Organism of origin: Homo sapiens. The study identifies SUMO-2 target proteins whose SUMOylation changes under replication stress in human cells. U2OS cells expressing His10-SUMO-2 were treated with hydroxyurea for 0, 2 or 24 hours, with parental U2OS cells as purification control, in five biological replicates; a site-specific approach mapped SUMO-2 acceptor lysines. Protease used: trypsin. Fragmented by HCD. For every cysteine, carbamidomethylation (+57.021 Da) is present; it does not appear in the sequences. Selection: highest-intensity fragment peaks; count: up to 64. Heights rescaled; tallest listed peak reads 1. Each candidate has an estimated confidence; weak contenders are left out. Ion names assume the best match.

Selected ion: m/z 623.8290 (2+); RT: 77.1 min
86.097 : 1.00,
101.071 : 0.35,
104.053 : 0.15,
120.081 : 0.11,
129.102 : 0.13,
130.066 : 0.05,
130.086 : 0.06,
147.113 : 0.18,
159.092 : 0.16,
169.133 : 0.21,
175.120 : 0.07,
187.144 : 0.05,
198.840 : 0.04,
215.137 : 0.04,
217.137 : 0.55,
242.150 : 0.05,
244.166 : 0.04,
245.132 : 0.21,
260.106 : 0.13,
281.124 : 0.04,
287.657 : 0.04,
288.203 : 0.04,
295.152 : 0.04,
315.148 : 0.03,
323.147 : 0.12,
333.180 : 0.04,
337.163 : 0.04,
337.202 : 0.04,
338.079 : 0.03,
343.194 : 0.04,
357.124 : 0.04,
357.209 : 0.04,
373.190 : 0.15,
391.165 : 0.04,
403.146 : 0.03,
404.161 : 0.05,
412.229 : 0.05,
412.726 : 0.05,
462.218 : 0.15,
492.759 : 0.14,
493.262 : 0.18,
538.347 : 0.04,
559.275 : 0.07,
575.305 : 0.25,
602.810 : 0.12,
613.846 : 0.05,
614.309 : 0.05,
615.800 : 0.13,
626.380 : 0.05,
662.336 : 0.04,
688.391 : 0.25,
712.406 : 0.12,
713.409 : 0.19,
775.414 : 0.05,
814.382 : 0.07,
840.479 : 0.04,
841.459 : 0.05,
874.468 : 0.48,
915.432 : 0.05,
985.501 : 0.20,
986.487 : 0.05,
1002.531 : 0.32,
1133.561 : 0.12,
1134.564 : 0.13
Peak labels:
147.113  y1 +K
333.180  y3 +GE
462.218  y4 +E
575.305  y5 +I
688.391  y6 +I
874.468  y7 +W
1002.531  y8 +Q
1133.561  y9 +M
245.132  b2 +IM
373.190  b3 +Q
559.275  b4 +W
129.102  y1-H2O
130.086  y1-NH3
985.501  y8-NH3
492.759  y8-H2O++
493.262  y8-NH3++
217.137  a2
260.106  internal-MQ
315.148  internal-QW
86.097  L/I immonium
101.071  Q immonium
104.053  M immonium
159.092  W immonium
1134.564  y9 13C
Best hit: IMQWIIEGEK, probability 99%
PTMs: none
Cleavages seen: 8 of 9
Taxon: Homo sapiens
Order not fixed by the main ion series: G8-E9